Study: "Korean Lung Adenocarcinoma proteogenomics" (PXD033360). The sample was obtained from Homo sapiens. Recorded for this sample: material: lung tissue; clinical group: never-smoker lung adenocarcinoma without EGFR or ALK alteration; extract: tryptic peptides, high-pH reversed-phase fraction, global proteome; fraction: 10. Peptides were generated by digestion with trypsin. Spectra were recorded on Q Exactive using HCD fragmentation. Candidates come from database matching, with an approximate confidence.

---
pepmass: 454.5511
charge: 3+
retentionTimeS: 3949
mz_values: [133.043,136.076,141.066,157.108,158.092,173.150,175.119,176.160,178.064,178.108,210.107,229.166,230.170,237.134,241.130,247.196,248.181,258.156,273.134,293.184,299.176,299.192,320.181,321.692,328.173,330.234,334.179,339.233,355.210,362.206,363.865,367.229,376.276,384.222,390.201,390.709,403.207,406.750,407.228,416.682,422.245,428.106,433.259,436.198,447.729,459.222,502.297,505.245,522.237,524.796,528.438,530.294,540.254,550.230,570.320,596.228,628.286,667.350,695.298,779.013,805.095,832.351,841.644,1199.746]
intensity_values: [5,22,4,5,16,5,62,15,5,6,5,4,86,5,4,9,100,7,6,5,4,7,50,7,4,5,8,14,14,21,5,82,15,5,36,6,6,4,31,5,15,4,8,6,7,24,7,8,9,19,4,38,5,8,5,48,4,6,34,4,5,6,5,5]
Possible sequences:
- [+229.1629]-HYHVC[+57.0215]C[+57.0215]TR	99%
Calculated monoisotopic mass: 1360.6331 Da
Mass error: -1.2 ppm
Share of listed intensity explained: 46%
Cleavages seen: 6 of 7
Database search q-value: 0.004
Organism: Homo sapiens
Order not shown by the fragments: C6-T7
Ion assignments:
cleaved tag: 230.170
b1: 367.229
y1: 175.119
y4: 596.228
b2: 530.294
y5: 695.298
immonium Y: 136.076
y1-NH3: 158.092
a1: 339.233
b3++: 334.179
y2-H2O: 258.156
a2: 502.297
y3: 436.198
b3: 667.350
y6: 832.351
y6++: 416.682
immonium C(cam): 133.043
y1-H2O: 157.108